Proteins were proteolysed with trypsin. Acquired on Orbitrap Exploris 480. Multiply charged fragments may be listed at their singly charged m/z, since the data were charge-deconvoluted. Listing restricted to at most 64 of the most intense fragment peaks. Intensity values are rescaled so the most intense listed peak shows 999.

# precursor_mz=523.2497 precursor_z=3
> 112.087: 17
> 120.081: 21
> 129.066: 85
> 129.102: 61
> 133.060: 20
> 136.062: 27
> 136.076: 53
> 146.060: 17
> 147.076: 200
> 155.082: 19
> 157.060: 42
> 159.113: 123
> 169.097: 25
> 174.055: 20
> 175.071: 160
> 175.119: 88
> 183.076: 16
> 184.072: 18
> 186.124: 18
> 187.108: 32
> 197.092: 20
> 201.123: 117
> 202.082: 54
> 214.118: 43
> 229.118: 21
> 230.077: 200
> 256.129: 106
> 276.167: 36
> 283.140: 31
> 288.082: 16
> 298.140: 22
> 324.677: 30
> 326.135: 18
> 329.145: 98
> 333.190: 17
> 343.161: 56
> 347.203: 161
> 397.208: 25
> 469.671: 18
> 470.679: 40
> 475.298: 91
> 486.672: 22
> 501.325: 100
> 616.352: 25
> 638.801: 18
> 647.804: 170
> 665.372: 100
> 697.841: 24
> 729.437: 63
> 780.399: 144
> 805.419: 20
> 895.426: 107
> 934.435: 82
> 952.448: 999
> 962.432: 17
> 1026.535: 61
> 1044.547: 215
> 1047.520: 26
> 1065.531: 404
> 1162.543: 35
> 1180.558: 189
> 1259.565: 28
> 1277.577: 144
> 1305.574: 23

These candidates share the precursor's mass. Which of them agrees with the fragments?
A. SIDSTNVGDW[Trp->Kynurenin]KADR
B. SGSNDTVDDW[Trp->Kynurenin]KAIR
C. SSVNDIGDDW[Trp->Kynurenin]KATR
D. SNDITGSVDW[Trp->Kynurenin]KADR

Selected: C, SSVNDIGDDW[Trp->Kynurenin]KATR.

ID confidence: 0.90
Peak annotations: 112.087 = R-NH3 immonium | 147.076 = a2 | 157.060 = b2-H2O | 159.113 = internal-SV-CO | 169.097 = internal-SV-H2O | 175.071 = b2 | 175.119 = y1 | 186.124 = internal-VN-CO | 187.108 = internal-SV | 201.123 = internal-DI-CO | 202.082 = internal-ND-CO | 214.118 = internal-VN | 229.118 = internal-DI | 230.077 = internal-ND | 256.129 = b3-H2O | 276.167 = y2 | 288.082 = internal-GDD | 324.677 = y5-NH3^2+ | 329.145 = internal-VND | 333.190 = y5^2+ | 343.161 = internal-NDI | 347.203 = y3 | 475.298 = y4 | 638.801 = y11-H2O^2+ | 647.804 = y11^2+ | 665.372 = y5 | 780.399 = y6 | 895.426 = y7 | 934.435 = y8-H2O | 952.448 = y8 | 1047.520 = y9-H2O | 1065.531 = y9 | 1162.543 = y10-H2O | 1180.558 = y10 | 1277.577 = y11-NH3